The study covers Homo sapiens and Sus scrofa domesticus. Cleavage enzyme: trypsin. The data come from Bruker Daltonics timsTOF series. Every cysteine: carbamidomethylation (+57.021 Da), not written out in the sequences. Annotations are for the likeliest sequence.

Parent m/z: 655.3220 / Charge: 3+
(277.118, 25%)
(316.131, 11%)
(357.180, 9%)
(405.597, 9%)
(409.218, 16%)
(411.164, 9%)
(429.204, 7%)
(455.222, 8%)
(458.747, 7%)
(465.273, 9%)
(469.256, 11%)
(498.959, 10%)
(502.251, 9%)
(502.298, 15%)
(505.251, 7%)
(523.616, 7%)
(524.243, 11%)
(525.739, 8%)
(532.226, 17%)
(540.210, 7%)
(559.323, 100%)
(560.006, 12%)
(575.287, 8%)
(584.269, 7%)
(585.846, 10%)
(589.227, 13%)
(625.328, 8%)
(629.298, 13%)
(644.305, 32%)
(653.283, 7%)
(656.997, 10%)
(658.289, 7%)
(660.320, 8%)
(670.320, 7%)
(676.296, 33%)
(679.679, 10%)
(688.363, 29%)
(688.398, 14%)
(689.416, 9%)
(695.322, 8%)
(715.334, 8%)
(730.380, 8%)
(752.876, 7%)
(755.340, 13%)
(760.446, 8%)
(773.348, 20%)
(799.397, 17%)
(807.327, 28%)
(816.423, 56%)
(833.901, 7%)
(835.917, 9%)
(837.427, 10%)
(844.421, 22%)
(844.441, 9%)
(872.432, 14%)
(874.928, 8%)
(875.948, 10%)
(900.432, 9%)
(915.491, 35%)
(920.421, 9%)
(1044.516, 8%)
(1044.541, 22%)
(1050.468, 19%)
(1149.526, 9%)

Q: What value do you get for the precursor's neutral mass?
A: It is 1962.944 Da, since (m/z − 1.00728) × 3 gives that value.

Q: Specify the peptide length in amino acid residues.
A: Number of residues: 17.

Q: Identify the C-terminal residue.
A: It is lysine (K).

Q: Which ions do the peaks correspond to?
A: 277.118 [b2] | 357.180 [int. EVQ] | 502.298 [y4] | 559.323 [y5] | 644.305 [int. PSSQMI] | 658.289 [b6-H2O] | 676.296 [b6] | 688.363 [y6] | 799.397 [y7-NH3] | 807.327 [b7] | 816.423 [y7] | 835.917 [y15-NH3++] | 844.421 [y15++] | 900.432 [y16-NH3++] | 915.491 [y8] | 920.421 [b8] | 1044.541 [y9]

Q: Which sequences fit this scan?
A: FEPSSQMIEVQEGQNLK, 0.99